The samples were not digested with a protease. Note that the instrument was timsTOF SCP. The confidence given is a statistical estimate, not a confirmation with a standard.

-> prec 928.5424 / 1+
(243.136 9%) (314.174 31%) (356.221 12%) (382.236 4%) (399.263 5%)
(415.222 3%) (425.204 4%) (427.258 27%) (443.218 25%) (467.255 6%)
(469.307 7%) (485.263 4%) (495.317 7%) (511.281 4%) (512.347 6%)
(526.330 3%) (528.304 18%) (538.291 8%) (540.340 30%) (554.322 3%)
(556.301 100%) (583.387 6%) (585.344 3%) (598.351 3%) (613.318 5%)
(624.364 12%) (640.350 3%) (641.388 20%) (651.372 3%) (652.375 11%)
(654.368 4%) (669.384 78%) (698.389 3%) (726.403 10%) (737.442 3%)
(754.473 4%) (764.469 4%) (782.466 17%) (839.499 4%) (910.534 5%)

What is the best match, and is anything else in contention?
  IEALELLGA	95%

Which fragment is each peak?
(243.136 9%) [b2] (314.174 31%) [b3] (356.221 12%) [int(LEL)] (382.236 4%) [?] (399.263 5%) [a4]
(415.222 3%) [?] (425.204 4%) [?] (427.258 27%) [b4] (443.218 25%) [int(EALE)] (467.255 6%) [?]
(469.307 7%) [int(LELL)] (485.263 4%) [?] (495.317 7%) [?] (511.281 4%) [?] (512.347 6%) [?]
(526.330 3%) [?] (528.304 18%) [a5] (538.291 8%) [b5-H2O] (540.340 30%) [?] (554.322 3%) [?]
(556.301 100%) [b5] (583.387 6%) [?] (585.344 3%) [?] (598.351 3%) [?] (613.318 5%) [?]
(624.364 12%) [?] (640.350 3%) [?] (641.388 20%) [a6] (651.372 3%) [b6-H2O] (652.375 11%) [?]
(654.368 4%) [?] (669.384 78%) [b6] (698.389 3%) [?] (726.403 10%) [?] (737.442 3%) [?]
(754.473 4%) [a7] (764.469 4%) [b7-H2O] (782.466 17%) [b7] (839.499 4%) [b8] (910.534 5%) [p-H2O]

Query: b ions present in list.
b2, b3, b4, b5, b6, b7 and b8.

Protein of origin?
Protein fem-1 homolog B (FEM1B, Q9UK73), residues 250 to 258.